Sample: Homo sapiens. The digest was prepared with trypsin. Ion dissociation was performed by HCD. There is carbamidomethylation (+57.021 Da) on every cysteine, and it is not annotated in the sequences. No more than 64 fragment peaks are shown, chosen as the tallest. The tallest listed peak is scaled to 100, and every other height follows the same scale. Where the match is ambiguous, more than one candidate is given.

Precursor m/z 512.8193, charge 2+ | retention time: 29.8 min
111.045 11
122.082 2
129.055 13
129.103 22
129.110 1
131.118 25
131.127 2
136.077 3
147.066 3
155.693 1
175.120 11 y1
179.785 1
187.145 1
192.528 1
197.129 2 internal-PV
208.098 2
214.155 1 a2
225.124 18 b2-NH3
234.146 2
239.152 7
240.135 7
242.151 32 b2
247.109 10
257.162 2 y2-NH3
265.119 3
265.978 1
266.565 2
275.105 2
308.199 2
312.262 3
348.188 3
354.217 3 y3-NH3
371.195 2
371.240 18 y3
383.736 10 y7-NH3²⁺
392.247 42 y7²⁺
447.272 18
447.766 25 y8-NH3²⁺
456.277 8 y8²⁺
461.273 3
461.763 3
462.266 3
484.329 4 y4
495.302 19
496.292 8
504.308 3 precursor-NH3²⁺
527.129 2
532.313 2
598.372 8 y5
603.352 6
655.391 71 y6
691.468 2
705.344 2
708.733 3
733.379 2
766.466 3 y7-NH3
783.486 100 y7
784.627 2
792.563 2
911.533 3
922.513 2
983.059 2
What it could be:
* LQKGNLPVR - 99%
Mods: none; Elemental formula: C45H81N15O12; Monoisotopic mass: 1023.6189 Da; Precursor error: +5.0 ppm; Organism: Homo sapiens; Stretches of unproven order: P7-V8